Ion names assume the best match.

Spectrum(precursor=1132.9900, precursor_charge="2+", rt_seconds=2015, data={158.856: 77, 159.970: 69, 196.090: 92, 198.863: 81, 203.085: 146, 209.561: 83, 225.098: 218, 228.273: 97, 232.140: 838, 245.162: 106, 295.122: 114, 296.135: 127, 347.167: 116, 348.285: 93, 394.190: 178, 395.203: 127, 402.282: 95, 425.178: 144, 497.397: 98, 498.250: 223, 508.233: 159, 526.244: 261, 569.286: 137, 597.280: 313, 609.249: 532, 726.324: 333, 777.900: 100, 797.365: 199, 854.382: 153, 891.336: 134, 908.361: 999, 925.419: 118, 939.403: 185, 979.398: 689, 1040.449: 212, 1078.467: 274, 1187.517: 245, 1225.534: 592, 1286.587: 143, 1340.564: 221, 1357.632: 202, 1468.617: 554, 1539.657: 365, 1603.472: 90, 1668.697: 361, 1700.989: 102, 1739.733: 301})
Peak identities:
y2 232.140
y3 347.167
y5 609.249
y8 908.361
y9 979.398
y10 1078.467
y11 1225.534
y12 1340.564
y14 1468.617
y15 1539.657
y16 1668.697
y17 1739.733
b2 203.085
b5 526.244
b6 597.280
b7 726.324
b8 797.365
b9 854.382
b10 925.419
b11 1040.449
b12 1187.517
b13 1286.587
b14 1357.632
y8-NH3 891.336
b5-H2O 508.233
a5 498.250
a6 569.286
int SH 225.098
int SHA 296.135
int AVSH 395.203
int SHAE 425.178
Sequence: MAVSHAEAGADFVAPSDMMDGR
Assignment confidence: 0.99
Molecular formula: C93H145N27O33S3
Calculated mass: 2263.9660 Da
Mass error: -0.3 ppm
Bonds covered: 14 of 21
Source protein: Delta-aminolevulinic acid dehydratase (Fjoh_0957, A5FLC6)
Location: 151-172
Observed mass: 2263.965 Da

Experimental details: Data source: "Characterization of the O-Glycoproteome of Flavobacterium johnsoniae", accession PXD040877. The sample was obtained from Flavobacterium johnsoniae UW101. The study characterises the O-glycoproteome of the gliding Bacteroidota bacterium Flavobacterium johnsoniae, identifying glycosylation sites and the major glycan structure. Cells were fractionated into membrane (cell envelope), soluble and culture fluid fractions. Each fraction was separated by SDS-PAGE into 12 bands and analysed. Sample details: strain: UW101; extract: SDS-PAGE gel bands, trypsin digest. Digestion was done with trypsin. Instrument = Orbitrap Fusion Lumos.